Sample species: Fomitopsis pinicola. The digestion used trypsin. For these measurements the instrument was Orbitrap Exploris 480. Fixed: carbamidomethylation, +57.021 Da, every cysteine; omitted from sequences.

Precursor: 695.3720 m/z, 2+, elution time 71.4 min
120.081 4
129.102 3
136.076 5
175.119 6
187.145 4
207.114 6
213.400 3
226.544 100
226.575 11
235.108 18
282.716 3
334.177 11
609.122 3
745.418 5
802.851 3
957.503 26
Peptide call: SFVVPDSVIVGDR [0.90]
Mods: none
Chemical formula: C62H100N16O20
Calculated mass: 1388.7300 Da
Observed mass: 1388.729 Da
Order not fixed by the main ion series: S1-F2, P5-D6, S7-D12
Peak identities:
120.081 → imm F
175.119 → y1
207.114 → a2
235.108 → b2
334.177 → b3
745.418 → y7
957.503 → y9